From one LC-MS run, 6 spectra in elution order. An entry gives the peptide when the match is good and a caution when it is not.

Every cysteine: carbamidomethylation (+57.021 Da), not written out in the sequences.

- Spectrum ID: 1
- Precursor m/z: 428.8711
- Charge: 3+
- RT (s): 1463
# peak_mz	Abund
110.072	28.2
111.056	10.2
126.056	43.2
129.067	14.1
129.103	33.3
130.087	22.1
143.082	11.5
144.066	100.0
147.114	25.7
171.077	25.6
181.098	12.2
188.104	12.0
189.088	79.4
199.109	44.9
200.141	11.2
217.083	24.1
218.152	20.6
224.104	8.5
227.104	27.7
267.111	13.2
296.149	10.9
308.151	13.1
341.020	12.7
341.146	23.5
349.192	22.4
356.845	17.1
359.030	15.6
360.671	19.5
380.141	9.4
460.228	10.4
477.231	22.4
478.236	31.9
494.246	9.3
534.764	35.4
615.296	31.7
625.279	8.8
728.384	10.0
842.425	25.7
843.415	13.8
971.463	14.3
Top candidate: N(deam)TPENLHEMAK (confidence 99%)
Chemical formula: C53H85N15O20S
Monoisotopic mass: 1283.5816 Da
Mass error: +7.7 ppm
Order taken from the database: N1-T2
Peaks accounted for:
mz,ion
147.114,y1
218.152,y2
349.192,y3
478.236,y4
615.296,y5
308.151,y5++
728.384,y6
842.425,y7
971.463,y8
534.764,y9++
356.845,y9+++
217.083,b2
129.103,y1-H2O
130.087,y1-NH3
200.141,y2-H2O
460.228,y4-H2O
477.231,y8-H2O++
189.088,a2
181.098,int. TP-H2O
199.109,int. TP
227.104,int. PE
267.111,int. HE
341.146,int. PEN
110.072,immonium H

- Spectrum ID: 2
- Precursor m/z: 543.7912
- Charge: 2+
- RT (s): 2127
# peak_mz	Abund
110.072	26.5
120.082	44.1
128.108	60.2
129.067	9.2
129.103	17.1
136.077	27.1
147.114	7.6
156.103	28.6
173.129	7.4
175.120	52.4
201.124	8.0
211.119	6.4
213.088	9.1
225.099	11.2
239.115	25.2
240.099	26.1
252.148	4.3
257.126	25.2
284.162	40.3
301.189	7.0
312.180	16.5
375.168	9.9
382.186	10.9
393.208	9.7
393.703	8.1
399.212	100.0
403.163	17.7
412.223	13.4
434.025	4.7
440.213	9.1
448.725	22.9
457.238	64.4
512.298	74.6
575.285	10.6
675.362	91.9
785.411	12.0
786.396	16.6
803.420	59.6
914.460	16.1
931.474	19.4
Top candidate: (ac)-IQQYISHR (confidence 99%)
Chemical formula: C48H75N15O14
Monoisotopic mass: 1085.5618 Da
Mass error: +5.6 ppm
Order taken from the database: none
Peaks accounted for:
mz,ion
175.120,y1
312.180,y2
399.212,y3
512.298,y4
675.362,y5
803.420,y6
931.474,y7
156.103,b1
284.162,b2
412.223,b3
575.285,b4
382.186,y3-NH3
785.411,y6-H2O
786.396,y6-NH3
393.208,y6-H2O++
393.703,y6-NH3++
914.460,y7-NH3
457.238,y7-H2O++
128.108,a1
173.129,int. IS-CO
201.124,int. IS
225.099,int. SH
257.126,int. QQ
110.072,immonium H
136.077,immonium Y

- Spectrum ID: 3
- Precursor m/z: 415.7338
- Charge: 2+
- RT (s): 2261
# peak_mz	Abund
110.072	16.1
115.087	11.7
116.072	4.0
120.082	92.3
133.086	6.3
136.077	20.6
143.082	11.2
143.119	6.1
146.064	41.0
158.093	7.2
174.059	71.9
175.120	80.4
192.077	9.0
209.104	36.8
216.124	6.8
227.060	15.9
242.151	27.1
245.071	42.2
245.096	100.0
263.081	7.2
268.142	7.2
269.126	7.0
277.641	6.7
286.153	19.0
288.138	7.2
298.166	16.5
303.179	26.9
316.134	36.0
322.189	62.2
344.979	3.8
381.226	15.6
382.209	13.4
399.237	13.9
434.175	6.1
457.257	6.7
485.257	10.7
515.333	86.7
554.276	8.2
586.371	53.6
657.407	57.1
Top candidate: (ac)-MAAVLQR (confidence 99%)
Chemical formula: C35H63N11O10S
Monoisotopic mass: 829.4480 Da
Mass error: +6.1 ppm
Order taken from the database: V4-L5
Peaks accounted for:
mz,ion
175.120,y1
303.179,y2
515.333,y4
586.371,y5
657.407,y6
174.059,b1
245.096,b2
316.134,b3
158.093,y1-NH3
286.153,y2-NH3
399.237,y3-NH3
146.064,a1
288.138,a3
115.087,int. AA-CO
143.082,int. AA
242.151,int. LQ

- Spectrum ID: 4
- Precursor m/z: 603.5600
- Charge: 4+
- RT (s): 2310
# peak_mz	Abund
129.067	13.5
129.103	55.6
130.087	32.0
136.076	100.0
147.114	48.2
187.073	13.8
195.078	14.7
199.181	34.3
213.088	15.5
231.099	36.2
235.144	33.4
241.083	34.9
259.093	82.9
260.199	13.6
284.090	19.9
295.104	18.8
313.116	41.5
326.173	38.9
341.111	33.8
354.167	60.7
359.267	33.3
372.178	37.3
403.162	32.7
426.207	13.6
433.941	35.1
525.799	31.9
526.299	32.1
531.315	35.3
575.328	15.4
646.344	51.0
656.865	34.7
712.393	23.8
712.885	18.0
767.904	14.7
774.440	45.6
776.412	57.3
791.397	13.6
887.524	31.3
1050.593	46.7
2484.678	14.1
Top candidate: EEIIGN(deam)GEQQYVYLKDGDVIK (confidence 70%) / EEIIGNGEQQYVYLKDGDVIK at M+1 (confidence 15%) / EEIIGNGEQQ(deam)YVYLKDGDVIK (confidence 5%) / EEIIGNGEQ(deam)QYVYLKDGDVIK (confidence 5%)
Peaks accounted for, assuming the first:
mz,ion
147.114,y1
260.199,y2
359.267,y3
531.315,y5
646.344,y6
774.440,y7
887.524,y8
1050.593,y9
525.799,y9++
575.328,y10++
656.865,y11++
259.093,b2
372.178,b3
129.103,y1-H2O
130.087,y1-NH3
776.412,y13-NH3++
241.083,b2-H2O
354.167,b3-H2O
231.099,a2
187.073,int. GE
426.207,int. YVY
136.076,immonium Y
526.299,y9++ iso1

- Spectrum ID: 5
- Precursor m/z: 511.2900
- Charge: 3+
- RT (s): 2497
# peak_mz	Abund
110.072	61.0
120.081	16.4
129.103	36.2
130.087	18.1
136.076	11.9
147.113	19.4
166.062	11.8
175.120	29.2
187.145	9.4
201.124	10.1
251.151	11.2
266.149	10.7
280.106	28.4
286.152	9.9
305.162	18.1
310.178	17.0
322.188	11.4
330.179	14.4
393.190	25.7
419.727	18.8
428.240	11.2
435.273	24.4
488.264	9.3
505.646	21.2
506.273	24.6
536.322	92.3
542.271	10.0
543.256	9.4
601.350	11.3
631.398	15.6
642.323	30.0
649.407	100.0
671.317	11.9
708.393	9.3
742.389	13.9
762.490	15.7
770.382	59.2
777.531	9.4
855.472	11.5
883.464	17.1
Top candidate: N(deam)IREQQILTLFR (confidence 60%) / NIREQ(deam)QILTLFR (confidence 25%)
Peaks accounted for, assuming the first:
mz,ion
175.120,y1
322.188,y2
435.273,y3
536.322,y4
649.407,y5
762.490,y6
642.323,b5
770.382,b6
883.464,b7
305.162,y2-NH3
631.398,y5-H2O
201.124,a2
742.389,a6
855.472,a7
286.152,int. RE
542.271,int. REQQ
120.081,immonium F

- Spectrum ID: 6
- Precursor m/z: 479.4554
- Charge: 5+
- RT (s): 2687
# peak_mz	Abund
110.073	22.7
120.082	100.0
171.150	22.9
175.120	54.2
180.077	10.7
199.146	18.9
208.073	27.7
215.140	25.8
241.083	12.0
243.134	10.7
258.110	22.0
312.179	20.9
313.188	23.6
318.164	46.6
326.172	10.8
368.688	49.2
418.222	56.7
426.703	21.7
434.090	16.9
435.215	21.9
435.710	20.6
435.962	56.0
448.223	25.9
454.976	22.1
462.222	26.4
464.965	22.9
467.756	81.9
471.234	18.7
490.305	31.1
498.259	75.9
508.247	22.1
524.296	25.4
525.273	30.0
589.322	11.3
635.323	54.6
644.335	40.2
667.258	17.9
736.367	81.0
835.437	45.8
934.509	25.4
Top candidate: QALTEFNTAIQEIVVTHWHR (confidence 90%)
Chemical formula: C108H165N31O31
Monoisotopic mass: 2392.2288 Da
Mass error: +4.9 ppm
Order taken from the database: Q1-L3, T4-E12
Peaks accounted for:
mz,ion
175.120,y1
312.179,y2
498.259,y3
635.323,y4
318.164,y4++
736.367,y5
368.688,y5++
835.437,y6
418.222,y6++
934.509,y7
467.756,y7++
524.296,y8++
313.188,b3
644.335,y10-NH3++
525.273,b5-H2O
171.150,int. VV-CO
199.146,int. VV
215.140,int. LT
243.134,int. EI
258.110,int. QE
110.073,immonium H
120.082,immonium F

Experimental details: The sample derives from Homo sapiens. Protein digestion was performed with trypsin. Fragmentation by HCD.